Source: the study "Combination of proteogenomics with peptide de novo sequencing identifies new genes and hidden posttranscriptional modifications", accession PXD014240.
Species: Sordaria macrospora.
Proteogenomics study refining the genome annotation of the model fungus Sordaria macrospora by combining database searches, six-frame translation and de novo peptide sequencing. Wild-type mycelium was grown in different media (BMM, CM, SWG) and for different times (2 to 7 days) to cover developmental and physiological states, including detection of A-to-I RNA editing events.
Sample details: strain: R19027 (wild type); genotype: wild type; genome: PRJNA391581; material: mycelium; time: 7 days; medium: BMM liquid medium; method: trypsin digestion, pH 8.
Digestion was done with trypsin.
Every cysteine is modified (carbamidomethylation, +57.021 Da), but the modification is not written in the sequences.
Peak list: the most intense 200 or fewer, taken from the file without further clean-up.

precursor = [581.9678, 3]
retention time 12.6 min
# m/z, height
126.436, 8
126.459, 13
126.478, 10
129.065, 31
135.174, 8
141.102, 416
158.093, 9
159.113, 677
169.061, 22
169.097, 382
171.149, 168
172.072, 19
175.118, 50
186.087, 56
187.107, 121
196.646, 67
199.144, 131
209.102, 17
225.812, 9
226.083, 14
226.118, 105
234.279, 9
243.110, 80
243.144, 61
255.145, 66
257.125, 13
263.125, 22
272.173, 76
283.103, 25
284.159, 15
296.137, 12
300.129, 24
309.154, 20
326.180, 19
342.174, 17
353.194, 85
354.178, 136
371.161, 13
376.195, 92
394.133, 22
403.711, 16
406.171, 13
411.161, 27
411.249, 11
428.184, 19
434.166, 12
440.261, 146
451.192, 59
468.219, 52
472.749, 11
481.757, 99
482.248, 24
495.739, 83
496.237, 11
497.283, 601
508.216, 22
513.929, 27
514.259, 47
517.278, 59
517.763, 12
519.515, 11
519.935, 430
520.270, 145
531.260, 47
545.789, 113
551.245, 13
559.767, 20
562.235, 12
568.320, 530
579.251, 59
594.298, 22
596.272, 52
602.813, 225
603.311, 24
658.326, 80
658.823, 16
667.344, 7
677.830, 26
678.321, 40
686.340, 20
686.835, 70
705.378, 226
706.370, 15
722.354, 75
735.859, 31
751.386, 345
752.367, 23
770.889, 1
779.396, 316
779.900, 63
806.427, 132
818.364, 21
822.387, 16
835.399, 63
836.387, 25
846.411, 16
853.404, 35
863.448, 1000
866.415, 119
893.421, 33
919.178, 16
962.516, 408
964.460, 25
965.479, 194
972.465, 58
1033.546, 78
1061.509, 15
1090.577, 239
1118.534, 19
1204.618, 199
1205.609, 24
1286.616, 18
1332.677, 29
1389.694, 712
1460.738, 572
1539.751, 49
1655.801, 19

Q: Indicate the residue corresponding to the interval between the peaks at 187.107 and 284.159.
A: The peaks are 97.052 apart, matching proline (P) with residue mass 97.053.

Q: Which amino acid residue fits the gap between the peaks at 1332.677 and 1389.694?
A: The separation is 57.017, consistent with glycine (G) at residue mass 57.021.

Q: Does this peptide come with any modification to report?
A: No.

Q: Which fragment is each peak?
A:
  175.118 y1 +R
  272.173 y2 +P
  440.261 y4 +PA
  497.283 y5 +G
  568.320 y6 +A
  705.378 y7 +H
  353.194 y7^2
  806.427 y8 +T
  403.711 y8^2
  863.448 y9 +G
  962.516 y10 +V
  481.757 y10^2
  1033.546 y11 +A
  517.278 y11^2
  1090.577 y12 +G
  545.789 y12^2
  1204.618 y13 +N
  602.813 y13^2
  1332.677 y14 +Q
  1389.694 y15 +G
  1460.738 y16 +A
  779.396 y17^2 +P
  519.935 y17^3
  187.107 b2 +SV
  284.159 b3 +P
  158.093 y1-NH3
  255.145 y2-NH3
  326.180 y3-NH3
  846.411 y9-NH3
  594.298 y13-NH3^2
  658.326 y14-NH3^2
  686.340 y15-H2O^2
  686.835 y15-NH3^2
  722.354 y16-NH3^2
  770.889 y17-NH3^2
  169.097 b2-H2O
  1286.616 b15-H2O
  159.113 a2
  129.065 internal AG
  172.072 internal NG
  186.087 internal GQ
  209.102 internal HA
  226.118 internal PAG
  243.110 internal QN
  257.125 internal AGQ
  296.137 internal GTH
  300.129 internal GQN
  342.174 internal NGAV
  354.178 internal PAGQ
  468.219 internal PAGQN
  520.270 y17^3 iso1
  603.311 y13^2 iso1
  658.823 y14-NH3^2 iso1
  779.900 y17^2 iso1

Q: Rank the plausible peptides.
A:
1. SVPAGQNGAVGTHAGPAPR 99%